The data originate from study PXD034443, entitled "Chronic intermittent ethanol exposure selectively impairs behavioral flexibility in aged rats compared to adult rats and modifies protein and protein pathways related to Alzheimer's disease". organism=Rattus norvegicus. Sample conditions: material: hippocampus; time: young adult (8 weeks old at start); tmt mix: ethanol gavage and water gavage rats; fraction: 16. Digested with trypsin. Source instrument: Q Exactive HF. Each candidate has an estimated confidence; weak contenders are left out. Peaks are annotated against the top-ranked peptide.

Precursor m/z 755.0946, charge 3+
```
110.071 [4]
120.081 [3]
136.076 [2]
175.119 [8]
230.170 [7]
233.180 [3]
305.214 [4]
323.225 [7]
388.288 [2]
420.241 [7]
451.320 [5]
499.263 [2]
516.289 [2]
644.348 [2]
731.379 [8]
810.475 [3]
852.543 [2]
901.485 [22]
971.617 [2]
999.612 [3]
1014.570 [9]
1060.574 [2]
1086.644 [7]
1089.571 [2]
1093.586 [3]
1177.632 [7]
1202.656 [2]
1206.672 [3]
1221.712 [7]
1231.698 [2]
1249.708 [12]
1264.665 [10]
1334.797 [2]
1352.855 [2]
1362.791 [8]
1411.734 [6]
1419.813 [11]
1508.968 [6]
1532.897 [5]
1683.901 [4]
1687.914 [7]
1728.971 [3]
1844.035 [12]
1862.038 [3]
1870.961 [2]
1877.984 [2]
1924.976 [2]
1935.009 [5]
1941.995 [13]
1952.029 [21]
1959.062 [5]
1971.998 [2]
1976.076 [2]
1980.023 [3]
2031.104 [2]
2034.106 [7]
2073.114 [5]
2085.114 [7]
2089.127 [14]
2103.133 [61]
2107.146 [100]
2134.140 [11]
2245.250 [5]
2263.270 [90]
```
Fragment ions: F immonium 120.081, Y immonium 136.076, y1 175.119, tag ion 305.214, b1 420.241, y4-NH3 499.263, y4 516.289, y5 644.348, y6 731.379, b9 2+ 810.475, b2 852.543, y8 901.485, a3 971.617, b3 999.612, y9 1014.570, b4 1086.644, y10 1177.632, a5 1221.712, b5-H2O 1231.698, b5 1249.708, y11 1264.665, a6 1334.797, b6 1362.791, y12 1411.734, b7 1419.813, b8 1532.897, y13 1844.035, b11 1862.038, b12-NH3 1959.062, b12 1976.076, parent 2263.270
Proposed peptide: [+304.2071]-DK[+304.2071]FSYIGLSQNNLR, very strong
Modified residues: a TMTpro tag on the N-terminus and a TMTpro tag on K2 | Calculated monoisotopic mass: 2262.2618 Da | Protein: RAN binding protein 9 (Ranbp9, A0A8I5Y176) | Stretches of unproven order: none